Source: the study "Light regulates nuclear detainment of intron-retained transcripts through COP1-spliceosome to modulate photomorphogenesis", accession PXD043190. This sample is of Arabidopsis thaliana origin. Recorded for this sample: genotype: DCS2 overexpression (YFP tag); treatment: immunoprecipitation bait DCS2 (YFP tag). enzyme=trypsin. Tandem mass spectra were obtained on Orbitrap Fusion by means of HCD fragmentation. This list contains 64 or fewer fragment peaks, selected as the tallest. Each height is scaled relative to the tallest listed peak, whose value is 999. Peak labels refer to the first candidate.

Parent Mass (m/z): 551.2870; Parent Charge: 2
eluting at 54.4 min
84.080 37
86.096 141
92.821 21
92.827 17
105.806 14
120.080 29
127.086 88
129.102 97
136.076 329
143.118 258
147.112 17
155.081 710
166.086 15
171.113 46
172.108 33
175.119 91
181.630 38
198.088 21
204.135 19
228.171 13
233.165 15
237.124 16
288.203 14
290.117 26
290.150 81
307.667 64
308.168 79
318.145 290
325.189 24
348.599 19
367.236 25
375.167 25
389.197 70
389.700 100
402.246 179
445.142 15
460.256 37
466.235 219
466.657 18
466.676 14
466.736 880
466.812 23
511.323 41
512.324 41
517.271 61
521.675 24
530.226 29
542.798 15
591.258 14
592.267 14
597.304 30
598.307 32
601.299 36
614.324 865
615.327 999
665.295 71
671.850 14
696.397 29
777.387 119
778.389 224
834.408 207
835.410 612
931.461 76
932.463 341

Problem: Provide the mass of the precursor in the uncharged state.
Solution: Result 1100.559 Da; calc: (m/z − 1.00728) × 2.

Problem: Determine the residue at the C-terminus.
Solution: R, arginine.

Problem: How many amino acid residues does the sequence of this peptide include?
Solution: Length: 10 residues.

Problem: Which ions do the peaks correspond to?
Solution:
m/z 175.119: y1
m/z 288.203: y2
m/z 402.246: y3
m/z 517.271: y4
m/z 614.324: y5
m/z 307.667: y5++
m/z 777.387: y6
m/z 389.197: y6++
m/z 834.408: y7
m/z 931.461: y8
m/z 466.235: y8++
m/z 171.113: b2
m/z 325.189: b4
m/z 597.304: y5-NH3
m/z 143.118: a2
m/z 318.145: int. PGY
m/z 530.226: int. PGYPD
m/z 86.096: immonium L/I
m/z 136.076: immonium Y

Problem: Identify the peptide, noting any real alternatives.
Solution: GLPGYPDNIR, near certain

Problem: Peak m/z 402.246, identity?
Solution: The m/z 402.246 peak is y3, meaning the last 3 residues (NIR), charge 1+.

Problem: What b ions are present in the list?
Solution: b2 and b4.